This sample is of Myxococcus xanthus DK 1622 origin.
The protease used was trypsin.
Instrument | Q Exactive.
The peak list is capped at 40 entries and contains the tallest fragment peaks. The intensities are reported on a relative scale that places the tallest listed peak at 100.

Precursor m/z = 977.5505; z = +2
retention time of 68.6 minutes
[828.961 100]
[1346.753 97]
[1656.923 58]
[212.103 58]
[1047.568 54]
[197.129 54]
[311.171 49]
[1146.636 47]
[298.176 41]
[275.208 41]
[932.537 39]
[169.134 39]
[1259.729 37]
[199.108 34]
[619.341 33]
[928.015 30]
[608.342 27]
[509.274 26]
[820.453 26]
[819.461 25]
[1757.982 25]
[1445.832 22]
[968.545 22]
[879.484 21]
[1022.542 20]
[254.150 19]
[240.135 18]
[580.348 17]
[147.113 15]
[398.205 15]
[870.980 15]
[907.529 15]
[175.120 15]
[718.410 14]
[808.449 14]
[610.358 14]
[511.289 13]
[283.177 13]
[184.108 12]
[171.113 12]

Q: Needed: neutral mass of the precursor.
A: The expression (m/z − 1.00728) × 2 evaluates to 1953.086 Da.

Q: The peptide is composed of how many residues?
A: 18 residues long.

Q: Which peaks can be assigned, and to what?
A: 147.11 [y1] | 169.13 [a2] | 171.11 [internal PT-CO] | 184.11 [internal PN-CO] | 197.13 [b2] | 199.11 [internal PT] | 212.10 [internal PN] | 275.21 [y2] | 298.18 [b3] | 311.17 [internal PNV] | 398.21 [internal PNVS] | 509.27 [b5] | 511.29 [internal PNVSL] | 580.35 [a6] | 608.34 [b6] | 610.36 [internal PNVSLV] | 619.34 [y5] | 718.41 [y6] | 808.45 [b8] | 819.46 [y7] | 820.45 [y15-NH3++] | 828.96 [y15++] | 870.98 [y16-NH3++] | 879.48 [y16++] | 907.53 [b9] | 928.02 [y17++] | 932.54 [y8] | 968.55 [precursor-H2O++] | 1022.54 [b10] | 1047.57 [y9] | 1146.64 [y10] | 1259.73 [y11] | 1346.75 [y12] | 1445.83 [y13] | 1656.92 [y15] | 1757.98 [y16]

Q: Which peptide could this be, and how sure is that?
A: VPTPNVSLVDLTVNTEKK (confidence 0.99)

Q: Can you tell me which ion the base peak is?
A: m/z 828.961, ion y15++, the last 15 residues (PNVSLVDLTVNTEKK), charge 2+.

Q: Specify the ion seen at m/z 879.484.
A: m/z 879.484 is due to y16++, that is, the last 16 residues (TPNVSLVDLTVNTEKK), charge 2+.

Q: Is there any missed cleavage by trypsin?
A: 1, C-terminal to K17.

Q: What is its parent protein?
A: Glyceraldehyde-3-phosphate dehydrogenase (gapA, Q1D8J1), residues 235 to 252.